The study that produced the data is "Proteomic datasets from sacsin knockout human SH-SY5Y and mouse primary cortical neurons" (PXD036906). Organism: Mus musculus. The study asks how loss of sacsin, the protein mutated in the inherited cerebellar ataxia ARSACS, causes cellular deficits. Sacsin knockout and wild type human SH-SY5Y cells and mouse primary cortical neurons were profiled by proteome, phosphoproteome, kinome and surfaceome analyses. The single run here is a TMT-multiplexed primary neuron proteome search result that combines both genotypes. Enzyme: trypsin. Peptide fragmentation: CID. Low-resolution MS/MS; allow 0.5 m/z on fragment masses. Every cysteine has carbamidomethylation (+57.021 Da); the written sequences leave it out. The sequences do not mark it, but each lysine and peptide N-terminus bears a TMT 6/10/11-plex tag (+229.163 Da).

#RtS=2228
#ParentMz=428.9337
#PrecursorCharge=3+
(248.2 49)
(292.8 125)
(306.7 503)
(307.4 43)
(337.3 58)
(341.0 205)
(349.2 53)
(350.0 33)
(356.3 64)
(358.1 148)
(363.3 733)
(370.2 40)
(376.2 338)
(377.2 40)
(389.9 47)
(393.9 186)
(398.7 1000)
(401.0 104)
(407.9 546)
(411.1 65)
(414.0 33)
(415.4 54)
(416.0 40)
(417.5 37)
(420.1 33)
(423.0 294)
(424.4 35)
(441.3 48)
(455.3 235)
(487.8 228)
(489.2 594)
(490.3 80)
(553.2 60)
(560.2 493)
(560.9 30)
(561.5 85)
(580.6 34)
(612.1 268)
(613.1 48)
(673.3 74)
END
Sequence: MGGHLALK
Match confidence: likely, 65%
Measured neutral mass: 1283.779 Da
Labelled peaks: 306.7 = b4++ | 337.3 = y4++ | 358.1 = y1-H2O | 363.3 = b5++ | 376.2 = y1 | 377.2 = y1 iso1 | 398.7 = b6++ | 401.0 = b2-NH3 | 423.0 = parent-H2O+++ | 455.3 = b7++ | 489.2 = y2 | 490.3 = y2 iso1 | 560.2 = y3 | 612.1 = b4 | 613.1 = b4 iso1 | 673.3 = y4